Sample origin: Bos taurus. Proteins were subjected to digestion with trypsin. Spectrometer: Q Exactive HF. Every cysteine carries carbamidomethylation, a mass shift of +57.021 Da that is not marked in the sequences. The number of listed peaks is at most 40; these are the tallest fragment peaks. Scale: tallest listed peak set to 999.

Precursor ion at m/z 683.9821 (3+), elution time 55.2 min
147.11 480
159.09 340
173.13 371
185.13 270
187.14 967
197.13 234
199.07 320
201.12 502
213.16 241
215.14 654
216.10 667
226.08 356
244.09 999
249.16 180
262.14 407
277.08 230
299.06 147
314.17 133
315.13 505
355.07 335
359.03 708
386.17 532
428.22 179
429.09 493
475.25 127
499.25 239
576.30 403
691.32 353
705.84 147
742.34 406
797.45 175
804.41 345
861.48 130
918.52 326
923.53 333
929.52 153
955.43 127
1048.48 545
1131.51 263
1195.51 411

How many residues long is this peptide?
18 amino acid residues.

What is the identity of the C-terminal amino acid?
That is lysine (K).

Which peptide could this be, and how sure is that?
NEAAINEIM[+15.9949]EDLDTNVDK
How sure: 99%
Not ruled out: none

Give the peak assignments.
- 147.11: y1
- 185.13: internal AI
- 216.10: a2
- 226.08: b2-H2O
- 244.09: b2
- 262.14: y2
- 277.08: internal M[+15.9949]E
- 315.13: b3
- 386.17: b4
- 428.22: internal AINE
- 475.25: y4
- 499.25: b5
- 576.30: y5
- 691.32: y6
- 742.34: b7
- 804.41: y7
- 1048.48: y9
- 1131.51: y10-CH4SO
- 1195.51: y10

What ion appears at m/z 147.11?
The signal at m/z 147.11 corresponds to y1, namely the last residue (K), charge 1+.